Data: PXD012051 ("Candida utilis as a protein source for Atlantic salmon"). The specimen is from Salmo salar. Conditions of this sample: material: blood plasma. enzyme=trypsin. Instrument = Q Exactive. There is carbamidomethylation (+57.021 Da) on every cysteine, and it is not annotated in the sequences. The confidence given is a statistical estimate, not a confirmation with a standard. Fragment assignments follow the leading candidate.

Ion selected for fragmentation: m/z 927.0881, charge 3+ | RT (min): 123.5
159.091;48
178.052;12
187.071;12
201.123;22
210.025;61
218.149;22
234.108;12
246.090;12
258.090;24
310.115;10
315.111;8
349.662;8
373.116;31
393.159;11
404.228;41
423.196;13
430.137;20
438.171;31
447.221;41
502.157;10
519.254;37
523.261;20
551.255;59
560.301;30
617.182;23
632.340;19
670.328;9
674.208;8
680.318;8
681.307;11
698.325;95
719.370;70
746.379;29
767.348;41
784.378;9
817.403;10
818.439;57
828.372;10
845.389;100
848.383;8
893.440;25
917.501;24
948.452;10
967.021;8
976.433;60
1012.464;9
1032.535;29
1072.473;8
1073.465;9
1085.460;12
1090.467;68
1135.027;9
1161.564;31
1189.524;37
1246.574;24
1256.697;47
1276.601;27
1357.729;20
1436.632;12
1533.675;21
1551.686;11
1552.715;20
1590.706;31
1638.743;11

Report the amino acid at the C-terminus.
Lysine, i.e. K.

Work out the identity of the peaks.
imm. W = 159.091 | y2-NH3 = 201.123 | y2 = 218.149 | int MN = 246.090 | int PC = 258.090 | b3 = 310.115 | int GPC = 315.111 | b6²⁺ = 349.662 | int PCD = 373.116 | int FMN = 393.159 | y3 = 404.228 | b7²⁺ = 423.196 | int GPCD = 430.137 | b4 = 438.171 | int PCDE = 502.157 | y4 = 519.254 | a5 = 523.261 | b5 = 551.255 | int PCDED = 617.182 | y5 = 632.340 | a6 = 670.328 | b6-H2O = 680.318 | b6-NH3 = 681.307 | b6 = 698.325 | y6 = 719.370 | y13²⁺ = 767.348 | y7 = 818.439 | b7-NH3 = 828.372 | b7 = 845.389 | y8 = 917.501 | b8 = 976.433 | y9 = 1032.535 | b9-H2O = 1072.473 | b9-NH3 = 1073.465 | b9 = 1090.467 | y10 = 1161.564 | b10 = 1189.524 | b11 = 1246.574 | y11 = 1276.601 | y12 = 1436.632 | y13 = 1533.675 | y14 = 1590.706

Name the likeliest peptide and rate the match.
HGDQLFFMNVGPCDEDVVSLDWAK (near certain)

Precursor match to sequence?
Calc. m/z 927.0879, error +0.2 ppm.

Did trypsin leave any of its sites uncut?
No.